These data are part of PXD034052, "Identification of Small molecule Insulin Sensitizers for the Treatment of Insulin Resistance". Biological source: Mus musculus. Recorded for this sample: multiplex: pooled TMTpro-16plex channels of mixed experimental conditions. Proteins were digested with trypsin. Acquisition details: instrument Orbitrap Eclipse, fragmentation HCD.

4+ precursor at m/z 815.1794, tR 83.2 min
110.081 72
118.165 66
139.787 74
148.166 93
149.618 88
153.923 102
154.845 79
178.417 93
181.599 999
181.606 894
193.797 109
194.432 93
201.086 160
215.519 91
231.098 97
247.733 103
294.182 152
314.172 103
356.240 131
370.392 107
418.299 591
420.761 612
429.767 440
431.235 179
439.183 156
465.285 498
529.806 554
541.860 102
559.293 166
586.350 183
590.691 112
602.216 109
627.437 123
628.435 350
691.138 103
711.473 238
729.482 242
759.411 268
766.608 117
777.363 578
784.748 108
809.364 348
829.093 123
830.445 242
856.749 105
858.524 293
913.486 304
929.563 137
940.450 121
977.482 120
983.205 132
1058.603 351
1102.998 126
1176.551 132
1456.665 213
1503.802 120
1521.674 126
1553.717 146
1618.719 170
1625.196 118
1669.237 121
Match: (+304.21)-LPLTEAELALIATPPEDSDM(+15.99)ASLQQQR
P(correct): 90%
Other candidates: nothing close
Calculated mass: 3256.6822 Da | Precursor error: +1.9 ppm | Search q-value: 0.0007 | Protein: Perilipin-3 (Plin3, Q9DBG5) | Organism: Mus musculus | Neutral mass: 3256.688 Da | Residues whose order the peaks leave open: P2-L3, L8-T13, P14-D19, S22-L23, Q25-R27
Peak annotations:
110.081 72 ?
118.165 66 ?
139.787 74 ?
148.166 93 ?
149.618 88 ?
153.923 102 ?
154.845 79 ?
178.417 93 ?
181.599 999 ?
181.606 894 ?
193.797 109 ?
194.432 93 ?
201.086 160 ?
215.519 91 ?
231.098 97 ?
247.733 103 ?
294.182 152 ?
314.172 103 int. AEL
356.240 131 ?
370.392 107 ?
418.299 591 b1
420.761 612 ?
429.767 440 ?
431.235 179 y3
439.183 156 int. PPED
465.285 498 ?
529.806 554 ?
541.860 102 ?
559.293 166 y4
586.350 183 ?
590.691 112 ?
602.216 109 ?
627.437 123 ?
628.435 350 b3
691.138 103 ?
711.473 238 b4-H2O
729.482 242 b4
759.411 268 y6
766.608 117 ?
777.363 578 y14-CH4SO²⁺
784.748 108 ?
809.364 348 y14²⁺
829.093 123 ?
830.445 242 y7
856.749 105 ?
858.524 293 b5
913.486 304 y8-CH4SO
929.563 137 b6
940.450 121 ?
977.482 120 y8
983.205 132 ?
1058.603 351 b7
1102.998 126 ?
1176.551 132 ?
1456.665 213 y13-CH4SO
1503.802 120 ?
1521.674 126 ?
1553.717 146 y14-CH4SO
1618.719 170 ?
1625.196 118 ?
1669.237 121 ?